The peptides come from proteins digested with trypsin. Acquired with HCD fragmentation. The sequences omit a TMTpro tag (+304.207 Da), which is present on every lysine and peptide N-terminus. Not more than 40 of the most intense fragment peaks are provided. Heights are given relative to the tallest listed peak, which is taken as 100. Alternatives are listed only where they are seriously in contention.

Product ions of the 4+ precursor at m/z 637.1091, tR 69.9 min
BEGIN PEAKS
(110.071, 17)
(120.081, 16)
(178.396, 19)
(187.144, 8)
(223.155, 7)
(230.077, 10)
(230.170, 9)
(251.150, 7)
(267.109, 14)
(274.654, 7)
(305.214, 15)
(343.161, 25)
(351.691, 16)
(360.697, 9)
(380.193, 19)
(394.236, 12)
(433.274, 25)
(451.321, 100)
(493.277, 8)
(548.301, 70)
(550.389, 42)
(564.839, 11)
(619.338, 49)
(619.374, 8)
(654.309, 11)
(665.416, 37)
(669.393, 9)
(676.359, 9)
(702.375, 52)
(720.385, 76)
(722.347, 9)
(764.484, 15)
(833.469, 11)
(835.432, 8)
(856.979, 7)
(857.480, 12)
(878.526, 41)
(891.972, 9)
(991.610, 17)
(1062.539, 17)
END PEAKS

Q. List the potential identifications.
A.
1) QDATLNDLIEHINVDVK, probability 0.99

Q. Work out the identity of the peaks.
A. 451.321 = y1; 720.385 = b4; 548.301 = b2; 702.375 = b4-H2O; 619.338 = b3; 550.389 = y2; 878.526 = y5; 665.416 = y3; 433.274 = b1; 343.161 = int(LND); 380.193 = int(IEH); 1062.539 = b7; 110.071 = imm. H; 991.610 = y6; 764.484 = y4; 305.214 = whole tag; 267.109 = int(EH); 857.480 = y12^2+ isotope; 564.839 = y7^2+; 833.469 = b5; 230.077 = int(ND); 493.277 = int(LIEH); 223.155 = int(HI-CO); 251.150 = int(HI); 856.979 = y12^2+

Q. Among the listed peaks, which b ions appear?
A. b1, b2, b3, b4, b5 and b7.

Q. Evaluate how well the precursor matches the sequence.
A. Calc. m/z 637.1084, error +1.1 ppm.

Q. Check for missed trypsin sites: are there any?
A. No missed cleavages.

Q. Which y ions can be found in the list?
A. y1, y2, y3, y4, y5, y6, y7 and y12.